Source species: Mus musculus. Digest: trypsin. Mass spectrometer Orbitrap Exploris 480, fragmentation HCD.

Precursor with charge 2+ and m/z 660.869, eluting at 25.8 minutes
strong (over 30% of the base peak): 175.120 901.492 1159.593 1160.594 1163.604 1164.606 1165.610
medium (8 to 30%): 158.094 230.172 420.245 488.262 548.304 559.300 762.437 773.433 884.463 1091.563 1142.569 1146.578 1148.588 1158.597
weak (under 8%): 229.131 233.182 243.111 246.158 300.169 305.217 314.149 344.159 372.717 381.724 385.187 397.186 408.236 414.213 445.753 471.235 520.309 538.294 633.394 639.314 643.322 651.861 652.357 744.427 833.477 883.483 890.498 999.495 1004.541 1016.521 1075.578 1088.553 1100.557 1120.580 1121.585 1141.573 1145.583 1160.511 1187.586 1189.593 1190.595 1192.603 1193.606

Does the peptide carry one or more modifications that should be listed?
Yes, the peptide bears a TMTpro tag on the N-terminus.

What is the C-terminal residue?
R, arginine.

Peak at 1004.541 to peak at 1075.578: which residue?
The distance between the peaks is 71.037, which fits the residue mass of alanine (A), 71.037.

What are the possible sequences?
1) [TMTpro]-DQITAGNAAR (prob. 99%)

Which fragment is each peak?
901.49 y9, 175.12 y1, 420.25 b1, 548.30 b2, 762.44 b4, 158.09 y1-NH3, 559.30 y6, 773.43 y8, 884.46 y9-NH3, 488.26 y5, 1004.54 b7, 414.21 y4-NH3, 652.36 precursor-NH3(2+), 229.13 y2-NH3, 833.48 b5, 883.48 y9-H2O, 890.50 b6, 643.32 y7-NH3, 243.11 int AGN, 1075.58 b8, 633.39 a3, 300.17 y3-NH3, 305.22 intact tag, 744.43 b4-H2O, 471.24 y5-NH3, 246.16 y2, 651.86 precursor-H2O(2+), 314.15 int AGNA, 344.16 int TAGN, 520.31 a2

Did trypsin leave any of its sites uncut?
No, none.

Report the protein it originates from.
Bifunctional phosphoribosylaminoimidazole carboxylase/phosphoribosylaminoimidazole succinocarboxamide synthetase (Paics, Q9DCL9), residues 37 to 46.

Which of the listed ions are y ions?
y1, y2, y5, y6, y8 and y9.

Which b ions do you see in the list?
b1, b2, b4, b5, b6, b7 and b8.